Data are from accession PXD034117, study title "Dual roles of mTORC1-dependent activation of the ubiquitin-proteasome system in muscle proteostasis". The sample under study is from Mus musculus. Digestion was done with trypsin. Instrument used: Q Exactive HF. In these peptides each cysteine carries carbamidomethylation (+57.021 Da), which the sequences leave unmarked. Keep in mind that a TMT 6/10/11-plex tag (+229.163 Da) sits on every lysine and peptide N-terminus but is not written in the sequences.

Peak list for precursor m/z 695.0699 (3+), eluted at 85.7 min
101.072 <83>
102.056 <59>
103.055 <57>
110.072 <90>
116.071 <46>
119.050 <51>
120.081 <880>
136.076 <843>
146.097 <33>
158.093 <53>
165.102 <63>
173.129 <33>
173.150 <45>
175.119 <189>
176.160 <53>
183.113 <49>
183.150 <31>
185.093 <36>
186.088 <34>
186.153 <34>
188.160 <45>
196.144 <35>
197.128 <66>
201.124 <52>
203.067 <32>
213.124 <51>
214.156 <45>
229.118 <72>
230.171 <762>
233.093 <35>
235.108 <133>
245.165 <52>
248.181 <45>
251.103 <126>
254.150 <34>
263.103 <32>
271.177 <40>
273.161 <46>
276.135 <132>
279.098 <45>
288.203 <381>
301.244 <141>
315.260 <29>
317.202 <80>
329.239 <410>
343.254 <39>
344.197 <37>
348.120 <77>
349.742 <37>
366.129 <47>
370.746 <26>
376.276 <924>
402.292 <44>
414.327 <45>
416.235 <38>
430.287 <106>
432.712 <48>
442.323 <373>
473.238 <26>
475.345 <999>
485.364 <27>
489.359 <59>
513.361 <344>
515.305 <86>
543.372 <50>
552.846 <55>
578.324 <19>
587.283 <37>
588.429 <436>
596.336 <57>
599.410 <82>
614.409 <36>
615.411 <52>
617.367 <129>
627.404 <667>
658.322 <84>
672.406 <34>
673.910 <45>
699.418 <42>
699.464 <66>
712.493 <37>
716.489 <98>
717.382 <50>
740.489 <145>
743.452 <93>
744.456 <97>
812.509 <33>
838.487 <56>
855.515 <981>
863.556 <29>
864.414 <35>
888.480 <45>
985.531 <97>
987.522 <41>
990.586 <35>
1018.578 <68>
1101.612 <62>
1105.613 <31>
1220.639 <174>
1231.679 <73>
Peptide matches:
#1 VIANLDYSDFQIVK [99%]
Modifications: only the fixed ones; Formula: C91[13C]8H157N19[15N]2O27; Precursor mass error: +5.4 ppm; Explained intensity: 73%; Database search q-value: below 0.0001; Source protein: Acylphosphatase-1 (Acyp1, P56376); Residues: 86-99; Order not fixed by the main ion series: none
Assignments:
immonium Q 101.07
immonium F 120.08
immonium Y 136.08
int(AN-CO) 158.09
int(AN) 186.09
int(LD-CO) 201.12
int(SD) 203.07
int(LD) 229.12
whole tag 230.17
int(YS-H2O) 233.09
int(DF-CO) 235.11
int(YS) 251.10
int(DF) 263.10
int(FQ) 276.14
int(DY) 279.10
a1 301.24
b1 329.24
int(DYS-H2O) 348.12
int(DYS) 366.13
y1 376.28
a2 414.33
b2 442.32
y2 475.35
a3 485.36
b3 513.36
y3 588.43
a4 599.41
b4 627.40
y4-NH3 699.46
a5 712.49
y4 716.49
b5 740.49
b6-NH3 838.49
b6 855.52
y5 863.56
a7 990.59
b7 1018.58
b8 1105.61
b9 1220.64